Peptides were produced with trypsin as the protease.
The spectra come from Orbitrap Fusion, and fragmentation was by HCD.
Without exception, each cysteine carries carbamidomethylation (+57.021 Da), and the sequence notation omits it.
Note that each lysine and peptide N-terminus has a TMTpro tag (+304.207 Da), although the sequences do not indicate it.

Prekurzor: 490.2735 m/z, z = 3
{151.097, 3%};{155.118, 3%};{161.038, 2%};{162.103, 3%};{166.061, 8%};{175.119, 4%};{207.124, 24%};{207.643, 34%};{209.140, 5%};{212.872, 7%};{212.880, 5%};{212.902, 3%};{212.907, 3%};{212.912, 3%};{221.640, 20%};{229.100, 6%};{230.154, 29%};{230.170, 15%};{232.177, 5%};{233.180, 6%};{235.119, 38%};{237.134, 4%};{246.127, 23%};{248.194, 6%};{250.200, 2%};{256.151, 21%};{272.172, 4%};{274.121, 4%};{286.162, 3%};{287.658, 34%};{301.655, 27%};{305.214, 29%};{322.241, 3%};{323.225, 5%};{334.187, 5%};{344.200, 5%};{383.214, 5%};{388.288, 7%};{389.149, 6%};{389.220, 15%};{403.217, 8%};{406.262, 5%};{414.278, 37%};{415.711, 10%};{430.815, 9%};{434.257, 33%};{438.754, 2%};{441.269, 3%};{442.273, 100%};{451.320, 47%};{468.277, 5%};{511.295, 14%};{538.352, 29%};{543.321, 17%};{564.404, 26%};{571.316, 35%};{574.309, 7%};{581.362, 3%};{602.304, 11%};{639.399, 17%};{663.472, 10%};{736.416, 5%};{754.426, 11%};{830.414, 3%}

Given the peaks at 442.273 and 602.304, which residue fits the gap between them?
Delta = 160.031; match: cysteine (C) with carbamidomethylation (residue mass 160.031).

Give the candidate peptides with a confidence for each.
1) HCLDTSK (confident, 99%)

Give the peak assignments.
* 221.640 = b1++
* 246.127 = internal CL-CO
* 274.121 = internal CL
* 301.655 = b2++
* 305.214 = intact tag
* 389.149 = internal CLD
* 414.278 = a1
* 415.711 = b4++
* 434.257 = y5++
* 442.273 = b1
* 451.320 = y1
* 538.352 = y2
* 574.309 = a2
* 602.304 = b2
* 639.399 = y3
* 736.416 = y4-H2O
* 754.426 = y4
* 830.414 = b4